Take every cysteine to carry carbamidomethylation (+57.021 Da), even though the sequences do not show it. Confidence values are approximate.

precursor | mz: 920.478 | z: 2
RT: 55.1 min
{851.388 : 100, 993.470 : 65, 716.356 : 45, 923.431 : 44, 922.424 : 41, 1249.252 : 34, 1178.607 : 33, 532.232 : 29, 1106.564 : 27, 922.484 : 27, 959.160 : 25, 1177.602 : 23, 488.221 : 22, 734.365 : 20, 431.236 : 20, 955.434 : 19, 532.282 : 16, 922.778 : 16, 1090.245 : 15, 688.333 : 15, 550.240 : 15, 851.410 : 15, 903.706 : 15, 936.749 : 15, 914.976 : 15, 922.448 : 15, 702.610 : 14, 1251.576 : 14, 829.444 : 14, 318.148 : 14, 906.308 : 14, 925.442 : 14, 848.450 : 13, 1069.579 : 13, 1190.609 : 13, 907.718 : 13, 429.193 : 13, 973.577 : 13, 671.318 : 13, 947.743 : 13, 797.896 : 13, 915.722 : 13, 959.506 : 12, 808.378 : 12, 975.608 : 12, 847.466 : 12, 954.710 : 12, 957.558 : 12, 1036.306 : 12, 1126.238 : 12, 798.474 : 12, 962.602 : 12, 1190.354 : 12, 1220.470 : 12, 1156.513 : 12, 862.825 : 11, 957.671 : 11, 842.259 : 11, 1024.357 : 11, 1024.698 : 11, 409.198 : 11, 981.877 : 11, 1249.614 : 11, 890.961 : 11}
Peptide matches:
* LGFITMAIAAPTEYWR	90%
Modifications: none
Explained intensity: 20%
Bond coverage: 5 of 15
Fragment ions: 851.410 -> y6 | 922.448 -> y7 | 993.470 -> y8 | 1106.564 -> y9 | 1177.602 -> y10 | 847.466 -> b8 | 488.221 -> y8-H2O++ | 716.356 -> b7-H2O | 829.444 -> b8-H2O

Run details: Species: Euglena gracilis. Experimental condition: strain: NIES-48; material: cells; treatment: anaerobic (sealed, dark, no shaking, 2 days); medium: nitrogen-free modified Cramer-Myers medium pH 3.5; extract: K-epsilon-GG ubiquitin remnant peptide enrichment; method: timsTOF HT, 60 min gradient, DDA. The enzyme used for digestion was trypsin.